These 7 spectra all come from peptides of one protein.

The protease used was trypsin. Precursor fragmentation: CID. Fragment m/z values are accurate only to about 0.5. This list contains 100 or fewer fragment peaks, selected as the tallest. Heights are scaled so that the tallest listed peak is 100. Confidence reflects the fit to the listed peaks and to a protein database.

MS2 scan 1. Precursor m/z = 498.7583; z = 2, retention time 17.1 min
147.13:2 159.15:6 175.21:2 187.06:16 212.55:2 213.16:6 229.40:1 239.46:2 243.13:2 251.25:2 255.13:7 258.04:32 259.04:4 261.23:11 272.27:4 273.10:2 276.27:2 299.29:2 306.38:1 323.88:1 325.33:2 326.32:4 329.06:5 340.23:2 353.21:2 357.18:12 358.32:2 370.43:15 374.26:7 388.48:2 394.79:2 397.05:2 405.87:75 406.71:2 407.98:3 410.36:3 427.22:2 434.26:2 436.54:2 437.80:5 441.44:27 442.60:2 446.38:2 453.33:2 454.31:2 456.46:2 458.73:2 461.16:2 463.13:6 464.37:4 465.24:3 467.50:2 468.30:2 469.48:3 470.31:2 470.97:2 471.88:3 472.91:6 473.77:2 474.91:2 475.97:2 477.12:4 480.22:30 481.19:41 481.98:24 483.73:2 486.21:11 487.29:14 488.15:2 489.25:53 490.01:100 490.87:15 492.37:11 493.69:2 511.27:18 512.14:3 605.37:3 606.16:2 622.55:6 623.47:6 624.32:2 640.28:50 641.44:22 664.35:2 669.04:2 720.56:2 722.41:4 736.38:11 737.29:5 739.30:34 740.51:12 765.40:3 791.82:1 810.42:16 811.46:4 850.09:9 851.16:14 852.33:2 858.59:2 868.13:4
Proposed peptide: DAAVEHLNK
Match confidence: 99%
Peaks accounted for:
261.23 y2
374.26 y3
511.27 y4
640.28 y5
739.30 y6
370.43 y6++
810.42 y7
405.87 y7++
441.44 y8++
187.06 b2
258.04 b3
357.18 b4
486.21 b5
736.38 b7
243.13 y2-H2O
722.41 y6-NH3
490.01 precursor-H2O++
358.32 b4 iso1
512.14 y4 iso1
641.44 y5 iso1
737.29 b7 iso1
811.46 y7 iso1

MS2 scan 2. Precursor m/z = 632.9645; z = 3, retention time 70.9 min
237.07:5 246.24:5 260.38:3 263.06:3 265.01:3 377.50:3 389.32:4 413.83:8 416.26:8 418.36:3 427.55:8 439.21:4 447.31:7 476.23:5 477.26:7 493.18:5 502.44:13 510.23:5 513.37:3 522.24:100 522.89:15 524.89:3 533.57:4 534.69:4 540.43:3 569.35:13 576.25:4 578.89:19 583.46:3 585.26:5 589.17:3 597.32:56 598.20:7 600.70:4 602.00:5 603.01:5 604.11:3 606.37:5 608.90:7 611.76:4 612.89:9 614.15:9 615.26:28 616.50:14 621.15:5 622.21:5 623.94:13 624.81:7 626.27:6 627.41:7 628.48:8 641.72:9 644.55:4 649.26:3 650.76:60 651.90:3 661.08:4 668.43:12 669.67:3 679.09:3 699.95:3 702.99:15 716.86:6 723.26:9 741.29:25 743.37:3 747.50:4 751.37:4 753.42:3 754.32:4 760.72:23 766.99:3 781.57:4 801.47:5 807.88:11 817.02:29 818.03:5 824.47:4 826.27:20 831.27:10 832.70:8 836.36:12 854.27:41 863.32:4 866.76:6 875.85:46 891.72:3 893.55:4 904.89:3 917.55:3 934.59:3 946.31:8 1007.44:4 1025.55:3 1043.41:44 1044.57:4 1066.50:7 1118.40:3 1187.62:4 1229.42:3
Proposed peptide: TYLDTM(ox)LPDYAGYMVK
Match confidence: 99%
Peaks accounted for:
246.24 y2
597.32 y5
668.43 y6
831.27 y7
416.26 y7++
946.31 y8
1043.41 y9
578.89 y10++
702.99 y12++
817.02 y14++
265.01 b2
493.18 b4
741.29 b6
854.27 b7
1066.50 b9
1229.42 b10
615.26 b10++
650.76 b11++
875.85 b15++
807.88 y14-H2O++
576.25 b5-H2O
723.26 b6-H2O
836.36 b7-H2O
641.72 b11-H2O++
237.07 a2
522.24 y9++ or y4-H2O
760.72 b13++ or y13++
826.27 b14++ or a7
598.20 y5 iso1
1044.57 y9 iso1

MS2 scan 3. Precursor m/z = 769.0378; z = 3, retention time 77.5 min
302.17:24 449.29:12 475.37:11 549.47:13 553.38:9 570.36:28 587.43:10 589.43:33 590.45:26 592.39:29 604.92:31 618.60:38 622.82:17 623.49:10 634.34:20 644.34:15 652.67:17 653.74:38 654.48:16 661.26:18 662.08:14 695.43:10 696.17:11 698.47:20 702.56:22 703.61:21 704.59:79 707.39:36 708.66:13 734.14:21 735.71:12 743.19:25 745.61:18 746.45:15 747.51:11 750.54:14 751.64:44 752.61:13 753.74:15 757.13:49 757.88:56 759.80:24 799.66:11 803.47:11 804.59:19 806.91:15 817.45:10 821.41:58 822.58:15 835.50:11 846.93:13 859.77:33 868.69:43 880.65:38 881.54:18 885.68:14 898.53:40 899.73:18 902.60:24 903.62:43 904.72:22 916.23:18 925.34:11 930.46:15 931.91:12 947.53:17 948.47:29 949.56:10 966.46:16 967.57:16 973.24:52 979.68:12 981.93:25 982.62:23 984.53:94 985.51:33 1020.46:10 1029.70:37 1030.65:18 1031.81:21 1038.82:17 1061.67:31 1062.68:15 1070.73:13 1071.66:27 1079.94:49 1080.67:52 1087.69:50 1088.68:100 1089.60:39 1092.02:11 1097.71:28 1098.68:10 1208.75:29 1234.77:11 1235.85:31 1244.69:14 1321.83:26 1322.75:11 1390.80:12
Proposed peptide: DNINIQTVYFLYNDGTDATK
Match confidence: 99%
Peaks accounted for:
592.39 y6
707.39 y7
821.41 y8
984.53 y9
1097.71 y10
549.47 y10++
1244.69 y11
622.82 y11++
704.59 y12++
804.59 y14++
868.69 y15++
925.34 y16++
1038.82 y18++
570.36 b5
698.47 b6
898.53 b8
1061.67 b9
1208.75 b10
604.92 b10++
1321.83 b11
743.19 b12++
1029.70 b18++
1079.94 b19++
966.46 y9-H2O
822.58 y8 iso1
899.73 b8 iso1
985.51 y9 iso1
1062.68 b9 iso1
1098.68 y10 iso1
1322.75 b11 iso1

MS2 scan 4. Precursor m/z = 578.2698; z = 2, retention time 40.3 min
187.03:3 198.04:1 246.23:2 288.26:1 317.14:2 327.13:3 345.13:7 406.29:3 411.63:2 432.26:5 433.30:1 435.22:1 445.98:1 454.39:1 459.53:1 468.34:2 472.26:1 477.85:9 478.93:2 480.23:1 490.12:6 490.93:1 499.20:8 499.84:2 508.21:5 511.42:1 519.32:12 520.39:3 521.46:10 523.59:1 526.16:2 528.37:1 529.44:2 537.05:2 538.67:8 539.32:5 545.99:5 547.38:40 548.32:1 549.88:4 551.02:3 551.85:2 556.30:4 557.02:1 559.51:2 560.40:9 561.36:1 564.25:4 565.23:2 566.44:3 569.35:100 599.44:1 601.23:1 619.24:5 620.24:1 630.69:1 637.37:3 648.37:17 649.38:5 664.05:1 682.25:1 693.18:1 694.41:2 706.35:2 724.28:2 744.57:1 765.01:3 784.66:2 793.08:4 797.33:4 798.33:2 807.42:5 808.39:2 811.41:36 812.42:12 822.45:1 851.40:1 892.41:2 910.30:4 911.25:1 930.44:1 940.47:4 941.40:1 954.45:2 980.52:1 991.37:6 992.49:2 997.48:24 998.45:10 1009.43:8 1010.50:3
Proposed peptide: GTGEYESWVK
Match confidence: 99%
Peaks accounted for:
246.23 y2
432.26 y3
519.32 y4
648.37 y5
811.41 y6
406.29 y6++
940.47 y7
997.48 y8
499.20 y8++
549.88 y9++
345.13 b4
508.21 b5
637.37 b6
910.30 b8
1009.43 b9
327.13 b4-H2O
490.12 b5-H2O
619.24 b6-H2O
892.41 b8-H2O
991.37 b9-H2O
569.35 precursor-H2O++
433.30 y3 iso1
490.93 b5-H2O iso1
520.39 y4 iso1
620.24 b6-H2O iso1
649.38 y5 iso1
812.42 y6 iso1
911.25 b8 iso1
941.40 y7 iso1
992.49 b9-H2O iso1
998.45 y8 iso1
1010.50 b9 iso1

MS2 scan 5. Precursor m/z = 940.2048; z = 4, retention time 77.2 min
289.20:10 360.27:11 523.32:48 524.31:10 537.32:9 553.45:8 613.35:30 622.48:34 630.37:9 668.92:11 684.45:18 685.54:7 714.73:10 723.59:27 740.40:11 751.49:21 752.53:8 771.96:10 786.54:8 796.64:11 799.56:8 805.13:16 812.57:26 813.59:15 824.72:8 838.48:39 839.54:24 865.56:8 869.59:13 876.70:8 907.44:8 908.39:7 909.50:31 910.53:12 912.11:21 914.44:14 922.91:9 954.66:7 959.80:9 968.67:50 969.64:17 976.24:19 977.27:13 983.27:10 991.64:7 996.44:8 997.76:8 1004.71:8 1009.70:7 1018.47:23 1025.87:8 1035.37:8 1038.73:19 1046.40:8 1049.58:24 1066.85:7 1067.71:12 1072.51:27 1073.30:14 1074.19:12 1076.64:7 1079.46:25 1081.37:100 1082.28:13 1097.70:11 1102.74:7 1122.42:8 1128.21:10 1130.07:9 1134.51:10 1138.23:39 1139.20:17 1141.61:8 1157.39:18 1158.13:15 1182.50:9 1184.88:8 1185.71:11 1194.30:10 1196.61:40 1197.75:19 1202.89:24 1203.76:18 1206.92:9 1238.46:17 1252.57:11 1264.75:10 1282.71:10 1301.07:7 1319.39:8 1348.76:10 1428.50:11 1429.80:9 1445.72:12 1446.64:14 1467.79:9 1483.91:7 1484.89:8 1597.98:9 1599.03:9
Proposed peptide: AVEELAAQGVEVSAENPIQVDYPYFEASEVYANR
Match confidence: 99%
Peaks accounted for:
289.20 y2
360.27 y3
523.32 y4
622.48 y5
751.49 y6
838.48 y7
909.50 y8
1038.73 y9
1185.71 y10
1348.76 y11
1445.72 y12
723.59 y12++
805.13 y13++
912.11 y15++
976.24 y16++
1081.37 y18++
1138.23 y19++
1202.89 y20++
1238.46 y21++
613.35 b6
684.45 b7
812.57 b8
869.59 b9
1097.70 b11
1196.61 b12
1483.91 b15
1597.98 b16
1018.47 b20++
1157.39 b22++
959.80 b19-H2O++
1066.85 b21-H2O++
968.67 b10 or b19++
524.31 y4 iso1
685.54 b7 iso1
752.53 y6 iso1
813.59 b8 iso1
839.54 y7 iso1
910.53 y8 iso1
1197.75 b12 iso1
1484.89 b15 iso1
1599.03 b16 iso1

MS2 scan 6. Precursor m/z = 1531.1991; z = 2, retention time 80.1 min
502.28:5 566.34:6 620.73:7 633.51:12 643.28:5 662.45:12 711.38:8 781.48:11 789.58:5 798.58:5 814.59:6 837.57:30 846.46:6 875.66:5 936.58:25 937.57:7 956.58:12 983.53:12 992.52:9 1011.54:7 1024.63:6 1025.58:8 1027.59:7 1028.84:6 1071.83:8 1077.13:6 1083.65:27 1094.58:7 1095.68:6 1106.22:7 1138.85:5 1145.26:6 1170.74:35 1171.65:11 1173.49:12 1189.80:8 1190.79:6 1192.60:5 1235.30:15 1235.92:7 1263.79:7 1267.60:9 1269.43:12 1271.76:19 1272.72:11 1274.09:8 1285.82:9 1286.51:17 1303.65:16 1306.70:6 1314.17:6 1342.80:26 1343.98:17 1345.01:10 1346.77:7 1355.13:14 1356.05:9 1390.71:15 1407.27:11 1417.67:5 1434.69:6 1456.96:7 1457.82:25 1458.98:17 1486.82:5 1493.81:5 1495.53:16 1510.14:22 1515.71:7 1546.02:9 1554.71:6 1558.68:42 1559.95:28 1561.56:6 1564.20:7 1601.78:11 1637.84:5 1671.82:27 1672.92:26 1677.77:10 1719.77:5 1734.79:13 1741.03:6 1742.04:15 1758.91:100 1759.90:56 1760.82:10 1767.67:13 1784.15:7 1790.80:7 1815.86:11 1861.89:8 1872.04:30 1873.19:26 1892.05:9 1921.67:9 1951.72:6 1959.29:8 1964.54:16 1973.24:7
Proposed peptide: NDGLYDDYAYISLTDATSFVGFMNVNR
Match confidence: 99%
Peaks accounted for:
502.28 y4
633.51 y5
837.57 y7
936.58 y8
1083.65 y9
1170.74 y10
1271.76 y11
1342.80 y12
1457.82 y13
1558.68 y14
1671.82 y15
1758.91 y16
1872.04 y17
1192.60 y21++
956.58 b8
1027.59 b9
1303.65 b11
1390.71 b12
1719.77 b15
1790.80 b16
1892.05 b17
1741.03 y16-H2O
1173.49 b10-NH3
1286.51 b11-NH3
1486.82 b13-NH3
937.57 y8 iso1
1171.65 y10 iso1
1272.72 y11 iso1
1343.98 y12 iso1
1458.98 y13 iso1
1672.92 y15 iso1
1759.90 y16 iso1
1873.19 y17 iso1

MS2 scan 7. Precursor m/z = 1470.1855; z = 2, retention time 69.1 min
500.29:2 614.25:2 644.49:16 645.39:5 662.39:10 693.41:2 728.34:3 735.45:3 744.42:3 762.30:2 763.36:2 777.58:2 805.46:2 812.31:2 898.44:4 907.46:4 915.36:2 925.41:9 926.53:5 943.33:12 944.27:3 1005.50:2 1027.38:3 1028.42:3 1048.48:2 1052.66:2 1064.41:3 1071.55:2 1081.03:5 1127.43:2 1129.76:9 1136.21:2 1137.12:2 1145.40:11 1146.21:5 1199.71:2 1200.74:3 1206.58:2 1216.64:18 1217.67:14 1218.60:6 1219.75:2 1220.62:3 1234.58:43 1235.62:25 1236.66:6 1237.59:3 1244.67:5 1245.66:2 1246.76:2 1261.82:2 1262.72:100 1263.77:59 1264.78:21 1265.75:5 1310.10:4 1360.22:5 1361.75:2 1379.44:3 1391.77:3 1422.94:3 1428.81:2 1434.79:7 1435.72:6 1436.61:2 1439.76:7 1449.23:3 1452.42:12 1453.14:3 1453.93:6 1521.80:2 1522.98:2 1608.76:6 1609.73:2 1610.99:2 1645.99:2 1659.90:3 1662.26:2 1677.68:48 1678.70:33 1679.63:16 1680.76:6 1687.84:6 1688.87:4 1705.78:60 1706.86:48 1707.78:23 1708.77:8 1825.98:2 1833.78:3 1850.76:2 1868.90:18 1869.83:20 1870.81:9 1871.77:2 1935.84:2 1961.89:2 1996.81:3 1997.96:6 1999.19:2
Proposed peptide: GYTLTDEYKYPSSGDPTTWDVLSTSR
Match confidence: 99%
Peaks accounted for:
662.39 y6
1064.41 y9
1262.72 y11
1434.79 y13
1521.80 y14
1608.76 y15
1705.78 y16
1868.90 y17
1145.40 y20++
1360.22 y24++
943.33 b8
1071.55 b9
1234.58 b10
1677.68 b15
644.49 y6-H2O
1244.67 y11-H2O
1687.84 y16-H2O
762.30 b7-H2O
925.41 b8-H2O
1216.64 b10-H2O
1206.58 a10
926.53 b8-H2O iso1
944.27 b8 iso1
1217.67 b10-H2O iso1
1235.62 b10 iso1
1263.77 y11 iso1
1435.72 y13 iso1
1522.98 y14 iso1
1609.73 y15 iso1
1678.70 b15 iso1
1706.86 y16 iso1
1869.83 y17 iso1

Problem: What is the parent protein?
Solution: Oligopeptide transport system substrate-binding protein (SAMN02745229_00303, A0A1M5QH46, Butyrivibrio fibrisolvens).

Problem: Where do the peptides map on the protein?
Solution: GTGEYESWVK (178-187), GYTLTDEYKYPSSGDPTTWDVLSTSR (194-219), DNINIQTVYFLYNDGTDATK (418-437), NDGLYDDYAYISLTDATSFVGFMNVNR (462-488), DAAVEHLNK (620-628), AVEELAAQGVEVSAENPIQVDYPYFEASEVYANR (629-662), TYLDTMLPDYAGYMVK (723-738).

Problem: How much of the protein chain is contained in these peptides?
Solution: The peptides include 142 of the 743 residues of the protein (19%).